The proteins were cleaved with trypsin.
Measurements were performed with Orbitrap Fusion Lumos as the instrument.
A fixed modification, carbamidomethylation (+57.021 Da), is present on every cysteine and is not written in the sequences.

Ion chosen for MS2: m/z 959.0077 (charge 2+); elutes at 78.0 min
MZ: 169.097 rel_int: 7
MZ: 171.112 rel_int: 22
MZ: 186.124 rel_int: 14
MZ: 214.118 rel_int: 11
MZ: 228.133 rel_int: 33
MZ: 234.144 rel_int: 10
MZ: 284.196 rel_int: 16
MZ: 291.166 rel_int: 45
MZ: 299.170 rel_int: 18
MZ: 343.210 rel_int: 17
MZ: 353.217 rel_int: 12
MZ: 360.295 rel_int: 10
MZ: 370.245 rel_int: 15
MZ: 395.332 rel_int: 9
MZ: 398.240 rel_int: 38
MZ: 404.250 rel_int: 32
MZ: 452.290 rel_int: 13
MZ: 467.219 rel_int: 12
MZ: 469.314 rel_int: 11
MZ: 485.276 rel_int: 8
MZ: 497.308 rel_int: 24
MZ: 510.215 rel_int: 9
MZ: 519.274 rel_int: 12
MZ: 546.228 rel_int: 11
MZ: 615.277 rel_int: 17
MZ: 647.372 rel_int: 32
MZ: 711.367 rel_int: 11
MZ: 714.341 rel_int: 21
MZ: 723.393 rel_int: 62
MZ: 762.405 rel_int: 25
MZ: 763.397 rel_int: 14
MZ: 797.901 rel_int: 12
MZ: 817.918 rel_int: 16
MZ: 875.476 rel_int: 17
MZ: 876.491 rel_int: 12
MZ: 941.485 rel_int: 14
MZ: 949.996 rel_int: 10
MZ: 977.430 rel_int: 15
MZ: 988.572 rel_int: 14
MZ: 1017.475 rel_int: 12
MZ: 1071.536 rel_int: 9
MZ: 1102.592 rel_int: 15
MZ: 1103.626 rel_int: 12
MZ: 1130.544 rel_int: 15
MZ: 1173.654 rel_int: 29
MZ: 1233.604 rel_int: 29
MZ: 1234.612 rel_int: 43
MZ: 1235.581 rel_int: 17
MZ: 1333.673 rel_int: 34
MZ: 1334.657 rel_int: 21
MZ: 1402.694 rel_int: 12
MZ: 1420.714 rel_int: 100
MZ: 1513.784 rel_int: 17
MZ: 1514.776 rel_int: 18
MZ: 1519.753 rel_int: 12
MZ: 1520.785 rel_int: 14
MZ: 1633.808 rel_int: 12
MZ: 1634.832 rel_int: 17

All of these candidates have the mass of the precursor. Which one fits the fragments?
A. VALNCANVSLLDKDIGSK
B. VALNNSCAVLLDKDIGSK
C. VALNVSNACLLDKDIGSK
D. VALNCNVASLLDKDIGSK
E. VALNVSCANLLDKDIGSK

E (VALNVSCANLLDKDIGSK).

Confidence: 99%
Marked peaks:
171.11 b2+
186.12 internal NV-CO
214.12 internal NV
228.13 internal LN
234.14 y2+
284.20 b3+
291.17 y3+
299.17 internal ALN
370.25 a4+
398.24 b4+
404.25 y4+
469.31 a5+
497.31 b5+
519.27 y5+
647.37 y6+
762.41 y7+
875.48 y8+
950.00 precursor-H2O++
988.57 y9+
1102.59 y10+
1173.65 y11+
1333.67 y12+
1402.69 y13-H2O+
1420.71 y13+
1513.78 b14+
1514.78 b14+ isotope
1519.75 y14+
1633.81 y15+